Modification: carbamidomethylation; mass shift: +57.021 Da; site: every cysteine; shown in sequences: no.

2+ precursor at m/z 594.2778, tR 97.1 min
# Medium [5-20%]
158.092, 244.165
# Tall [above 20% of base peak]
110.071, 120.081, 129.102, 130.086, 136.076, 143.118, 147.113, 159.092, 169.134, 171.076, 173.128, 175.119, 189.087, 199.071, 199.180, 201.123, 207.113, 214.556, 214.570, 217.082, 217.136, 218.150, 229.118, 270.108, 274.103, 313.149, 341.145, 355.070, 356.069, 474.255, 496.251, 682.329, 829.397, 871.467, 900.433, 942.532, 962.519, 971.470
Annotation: 175.12 -> y(1) +R, 496.25 -> y(4) +GTY, 682.33 -> y(5) +W, 829.40 -> y(6) +F, 900.43 -> y(7) +A, 971.47 -> y(8) +A, 217.08 -> b(2) +ES, 158.09 -> y(1)-NH3, 199.07 -> b(2)-H2O, 270.11 -> b(3)-H2O, 341.15 -> b(4)-H2O, 189.09 -> a(2), 120.08 -> imm(F), 136.08 -> imm(Y), 159.09 -> imm(W)
Top candidate: ESAAFWGTYR, probability 99%
PTMs: none; Formula: C55H74N14O16; Precursor mass error: +0.3 ppm; Intensity explained: 47%; Bond coverage: 6 of 9; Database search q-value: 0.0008

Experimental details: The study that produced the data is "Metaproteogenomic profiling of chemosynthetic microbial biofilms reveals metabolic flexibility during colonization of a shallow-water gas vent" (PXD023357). Sample details: organism: microbial mat metagenome (Epsilon- and Gammaproteobacteria); material: filamentous microbial biofilm; setting: shallow-water marine gas vent, about 3 m depth; extract: total protein, Laemmli buffer and urea, in-gel trypsin digest; method: label-free nanoLC-MS/MS, C18, Q Exactive HF, data-dependent acquisition. Digested with trypsin.